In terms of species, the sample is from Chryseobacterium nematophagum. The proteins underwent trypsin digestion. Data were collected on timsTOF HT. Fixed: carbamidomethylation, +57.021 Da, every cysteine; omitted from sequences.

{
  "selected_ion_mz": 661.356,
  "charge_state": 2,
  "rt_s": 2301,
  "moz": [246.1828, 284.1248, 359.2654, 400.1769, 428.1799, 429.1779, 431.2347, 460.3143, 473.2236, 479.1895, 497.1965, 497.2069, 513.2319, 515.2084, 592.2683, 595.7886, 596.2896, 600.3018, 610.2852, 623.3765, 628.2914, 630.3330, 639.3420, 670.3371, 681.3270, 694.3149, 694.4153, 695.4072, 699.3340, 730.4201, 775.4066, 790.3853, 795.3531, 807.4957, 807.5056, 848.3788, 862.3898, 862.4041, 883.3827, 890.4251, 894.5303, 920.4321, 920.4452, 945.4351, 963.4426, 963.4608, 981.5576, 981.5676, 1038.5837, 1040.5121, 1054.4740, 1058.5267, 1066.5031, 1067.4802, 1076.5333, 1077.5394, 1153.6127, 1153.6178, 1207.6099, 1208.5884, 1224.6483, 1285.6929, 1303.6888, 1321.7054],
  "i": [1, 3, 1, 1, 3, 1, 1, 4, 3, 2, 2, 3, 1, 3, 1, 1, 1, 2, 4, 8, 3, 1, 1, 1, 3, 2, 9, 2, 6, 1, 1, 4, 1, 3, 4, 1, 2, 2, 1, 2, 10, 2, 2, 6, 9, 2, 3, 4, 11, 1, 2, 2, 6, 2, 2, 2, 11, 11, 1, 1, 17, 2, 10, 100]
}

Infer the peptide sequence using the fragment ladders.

The precursor sits at m/z 661.356 with charge 2+, so the neutral mass is 1320.697 Da.

The y ladder begins at 19.018 (water plus a proton) and is read from the C-terminus:
y2 246.1828: +227.1650 = a gap that could be K + V
y3 359.2654: +113.0826 = L/I
y4 460.3143: +101.0489 = T
y5 623.3765: +163.0622 = Y
y6 694.4153: +71.0388 = A
y7 807.4957: +113.0804 = L/I
y8 894.5303: +87.0346 = S
y9 981.5576: +87.0273 = S
y10 1038.5837: +57.0261 = G
y11 1153.6127: +115.0290 = D
y12 1224.6483: +71.0356 = A
Remainder from the last y ion to MH+: 97.06 = P

In the b series, reading runs from the N-terminus and begins at a proton (1.007):
b? 284.1248: +283.1175 = a gap that could be P + W
b? 428.1799: +144.0551 = a gap that could be G + S
b? 515.2084: +87.0285 = S
b? 628.2914: +113.0830 = L/I
b? 699.3340: +71.0426 = A
b? 862.3898: +163.0558 = Y
b? 963.4426: +101.0528 = T
b? 1076.5333: +113.0907 = L/I
(MH+ - H2O) less the final b ion: 227.16 = a gap that could be K + V

Reading, N- to C-terminus: PADGSSLAYTL(227.1650 Da) (unresolved stretches are given as masses). I and L are not distinguished.

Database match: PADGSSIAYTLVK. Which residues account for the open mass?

VK weighs 227.163, for the gap of 227.1650.
Total: 1320.693 Da calculated, 1320.697 Da from the precursor.

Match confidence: 0.99
Assignments:
y2 246.1828
b3 284.1248
y3 359.2654
b5 428.1799
y4 460.3143
b6-H2O 497.1965
b6 515.2084
a7 600.3018
b7-H2O 610.2852
y5 623.3765
b7 628.2914
b8-H2O 681.3270
y6 694.4153
b8 699.3340
y7 807.4957
b9 862.3898
y8 894.5303
b10-H2O 945.4351
b10 963.4426
y9 981.5576
y10 1038.5837
b11-H2O 1058.5267
b11 1076.5333
b11 iso1 1077.5394
y11 1153.6127
y12-NH3 1207.6099
y12 1224.6483
parent 1321.7054